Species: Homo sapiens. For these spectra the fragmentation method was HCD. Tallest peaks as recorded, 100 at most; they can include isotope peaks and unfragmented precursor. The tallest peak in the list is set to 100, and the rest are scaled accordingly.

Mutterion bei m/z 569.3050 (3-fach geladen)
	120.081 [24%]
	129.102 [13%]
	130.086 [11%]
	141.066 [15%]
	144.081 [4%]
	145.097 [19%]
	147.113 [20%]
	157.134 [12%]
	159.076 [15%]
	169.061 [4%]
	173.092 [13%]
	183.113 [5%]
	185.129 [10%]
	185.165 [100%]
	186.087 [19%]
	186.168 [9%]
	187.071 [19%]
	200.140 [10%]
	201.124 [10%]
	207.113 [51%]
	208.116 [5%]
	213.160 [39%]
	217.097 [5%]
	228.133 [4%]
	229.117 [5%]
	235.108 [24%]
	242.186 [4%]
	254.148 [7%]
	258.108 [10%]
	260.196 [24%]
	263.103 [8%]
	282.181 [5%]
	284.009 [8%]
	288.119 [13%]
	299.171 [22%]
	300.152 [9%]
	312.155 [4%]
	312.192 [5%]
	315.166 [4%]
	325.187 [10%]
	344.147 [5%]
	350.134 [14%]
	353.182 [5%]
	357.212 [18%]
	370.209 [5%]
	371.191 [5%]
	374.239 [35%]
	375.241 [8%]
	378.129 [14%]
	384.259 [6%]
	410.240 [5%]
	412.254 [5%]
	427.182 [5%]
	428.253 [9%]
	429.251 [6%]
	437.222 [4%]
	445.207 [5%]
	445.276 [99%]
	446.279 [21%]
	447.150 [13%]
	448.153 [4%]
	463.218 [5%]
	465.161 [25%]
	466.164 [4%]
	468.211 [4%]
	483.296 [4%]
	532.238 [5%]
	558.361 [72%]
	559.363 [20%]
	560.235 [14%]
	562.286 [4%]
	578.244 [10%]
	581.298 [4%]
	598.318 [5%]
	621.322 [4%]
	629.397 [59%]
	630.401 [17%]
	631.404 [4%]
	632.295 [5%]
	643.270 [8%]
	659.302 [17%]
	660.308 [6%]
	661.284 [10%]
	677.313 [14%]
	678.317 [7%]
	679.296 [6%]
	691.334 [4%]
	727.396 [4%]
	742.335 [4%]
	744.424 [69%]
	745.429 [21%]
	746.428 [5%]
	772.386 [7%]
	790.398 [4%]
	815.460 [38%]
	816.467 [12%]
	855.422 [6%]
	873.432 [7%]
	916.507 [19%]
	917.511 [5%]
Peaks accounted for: Imm-F (120.081) | y1-H2O (129.102) | y1-NH3 (130.086) | int(TA-CO) (145.097) | y1 (147.113) | int(AL-CO) (157.134) | int(AD-CO) (159.076) | int(TA) (173.092) | int(LS-H2O) (183.113) | int(AL) (185.129) | a2 (185.165) | int(AN) (186.087) | a2 13C (186.168) | int(AD) (187.071) | int(NL-CO) (200.140) | int(LS) (201.124) | int(SF-CO) (207.113) | int(SF-CO) 13C (208.116) | b2 (213.160) | int(SF-H2O) (217.097) | int(NL) (228.133) | int(DL) (229.117) | int(SF) (235.108) | y2-H2O (242.186) | int(ADA) (258.108) | y2 (260.196) | int(FD) (263.103) | b3-H2O (282.181) | int(TAD) (288.119) | int(LAN) (299.171) | int(DDL) (344.147) | int(SFD) (350.134) | y3-NH3 (357.212) | int(ALAN) (370.209) | int(ADAL) (371.191) | y3 (374.239) | y3 13C (375.241) | int(FDD) (378.129) | int(LANL) (412.254) | y4-NH3 (428.253) | y4 (445.276) | y4 13C (446.279) | int(LSFD) (463.218) | int(SFDD) (465.161) | int(SFDD) 13C (466.164) | y5 (558.361) | y5 13C (559.363) | b5 (562.286) | y12-H2O²⁺ (621.322) | y6 (629.397) | y6 13C (630.401) | y6 13C2 (631.404) | b6-H2O (659.302) | b6-H2O 13C (660.308) | b6 (677.313) | b6 13C (678.317) | y7-NH3 (727.396) | y7 (744.424) | y7 13C (745.429) | y7 13C2 (746.428) | b7-H2O (772.386) | b7 (790.398) | y8 (815.460) | y8 13C (816.467) | b8-H2O (873.432) | y9 (916.507) | y9 13C (917.511)
Suggested sequence: VLSFDDLTADALANLK
Estimated probability: 99%
Mods: none
Formula: C76H124N18O26
Error: -0.1 ppm
Source protein: Serine--tRNA ligase, cytoplasmic (SARS1, P49591)
Protein's organism: Homo sapiens
Stretches of unproven order: V1-L2, S3-D5